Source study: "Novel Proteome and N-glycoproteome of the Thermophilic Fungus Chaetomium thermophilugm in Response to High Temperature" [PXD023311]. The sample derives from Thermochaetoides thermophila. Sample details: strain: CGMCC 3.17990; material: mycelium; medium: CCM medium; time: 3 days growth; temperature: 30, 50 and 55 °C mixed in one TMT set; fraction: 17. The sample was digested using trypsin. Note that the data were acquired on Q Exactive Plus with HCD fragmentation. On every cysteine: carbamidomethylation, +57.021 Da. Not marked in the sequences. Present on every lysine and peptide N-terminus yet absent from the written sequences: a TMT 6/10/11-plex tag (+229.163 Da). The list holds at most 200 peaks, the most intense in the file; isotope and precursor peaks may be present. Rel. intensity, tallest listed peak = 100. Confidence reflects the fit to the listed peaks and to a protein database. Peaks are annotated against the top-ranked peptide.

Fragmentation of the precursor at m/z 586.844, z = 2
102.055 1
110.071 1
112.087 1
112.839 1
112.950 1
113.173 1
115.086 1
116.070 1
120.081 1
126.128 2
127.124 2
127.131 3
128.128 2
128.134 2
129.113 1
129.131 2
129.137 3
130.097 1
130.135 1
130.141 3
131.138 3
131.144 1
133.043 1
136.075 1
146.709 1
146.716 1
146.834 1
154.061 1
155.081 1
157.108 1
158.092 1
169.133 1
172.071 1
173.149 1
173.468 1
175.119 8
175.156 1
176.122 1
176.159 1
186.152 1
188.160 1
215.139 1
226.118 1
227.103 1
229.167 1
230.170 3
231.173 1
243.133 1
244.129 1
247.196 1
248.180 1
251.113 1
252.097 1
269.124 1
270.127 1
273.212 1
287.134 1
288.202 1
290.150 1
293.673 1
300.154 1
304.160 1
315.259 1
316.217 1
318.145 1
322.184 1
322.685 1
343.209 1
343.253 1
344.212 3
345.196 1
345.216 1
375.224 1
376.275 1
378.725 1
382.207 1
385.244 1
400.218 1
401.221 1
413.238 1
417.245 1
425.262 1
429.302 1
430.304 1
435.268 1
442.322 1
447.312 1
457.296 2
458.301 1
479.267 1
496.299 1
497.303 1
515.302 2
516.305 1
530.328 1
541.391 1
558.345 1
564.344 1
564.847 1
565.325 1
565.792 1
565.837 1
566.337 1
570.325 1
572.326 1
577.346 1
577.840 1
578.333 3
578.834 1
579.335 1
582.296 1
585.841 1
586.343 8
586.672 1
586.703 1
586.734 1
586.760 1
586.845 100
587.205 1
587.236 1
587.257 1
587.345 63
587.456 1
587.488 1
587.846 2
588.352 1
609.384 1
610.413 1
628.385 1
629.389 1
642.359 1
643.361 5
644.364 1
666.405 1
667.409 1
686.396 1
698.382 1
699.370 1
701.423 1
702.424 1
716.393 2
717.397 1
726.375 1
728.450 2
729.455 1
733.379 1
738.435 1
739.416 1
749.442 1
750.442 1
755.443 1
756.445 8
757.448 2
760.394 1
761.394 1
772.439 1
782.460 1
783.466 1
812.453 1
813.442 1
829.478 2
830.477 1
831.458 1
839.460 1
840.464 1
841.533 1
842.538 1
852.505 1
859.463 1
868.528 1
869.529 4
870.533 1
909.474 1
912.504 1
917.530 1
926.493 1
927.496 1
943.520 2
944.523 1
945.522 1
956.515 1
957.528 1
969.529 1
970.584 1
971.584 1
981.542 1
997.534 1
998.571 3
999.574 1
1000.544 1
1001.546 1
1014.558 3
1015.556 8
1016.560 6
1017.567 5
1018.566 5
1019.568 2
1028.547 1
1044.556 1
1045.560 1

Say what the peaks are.
175.119 y1; 304.160 y2; 417.245 y3; 530.328 y4; 716.393 y6; 829.478 y7; 344.212 b1; 457.296 b2; 643.361 b4; 756.445 b5; 869.529 b6; 998.571 b7; 157.108 y1-H2O; 158.092 y1-NH3; 287.134 y2-NH3; 400.218 y3-NH3; 570.325 y5-NH3; 698.382 y6-H2O; 699.370 y6-NH3; 812.453 y7-NH3; 738.435 b5-H2O; 739.416 b5-NH3; 852.505 b6-NH3; 981.542 b7-NH3; 316.217 a1; 429.302 a2; 558.345 a3; 728.450 a5; 841.533 a6; 577.840 parent-H2O^2; 578.333 parent-NH3^2; 586.845 parent^2; 215.139 int. IE-CO; 243.133 int. IE; 300.154 int. IEG; 413.238 int. IEGL; 102.055 imm(E); 112.087 imm(R-NH3); 129.113 imm(R); 230.170 intact tag; 126.128 tag reporter; 127.124 tag reporter; 127.131 tag reporter; 128.128 tag reporter; 128.134 tag reporter; 129.131 tag reporter; 129.137 tag reporter; 130.135 tag reporter; 130.141 tag reporter; 131.138 tag reporter; 131.144 tag reporter; 176.122 y1 isotope; 231.173 intact tag isotope; 345.216 b1 isotope; 401.221 y3-NH3 isotope; 430.304 a2 isotope; 458.301 b2 isotope; 578.834 parent-NH3^2 isotope; 579.335 parent-NH3^2 2nd isotope; 644.364 b4 isotope; 717.397 y6 isotope; 729.455 a5 isotope; 757.448 b5 isotope; 830.477 y7 isotope; 842.538 a6 isotope; 870.533 b6 isotope; 999.574 b7 isotope

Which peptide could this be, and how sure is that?
NIEGLLER
Confidence: confident, 99%

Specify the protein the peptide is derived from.
Synaptobrevin homolog YKT6 (CTHT_0032860, G0S5G3, Chaetomium thermophilum), residues 173 to 180.

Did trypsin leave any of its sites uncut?
Zero.

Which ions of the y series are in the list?
y1, y2, y3, y4, y6 and y7.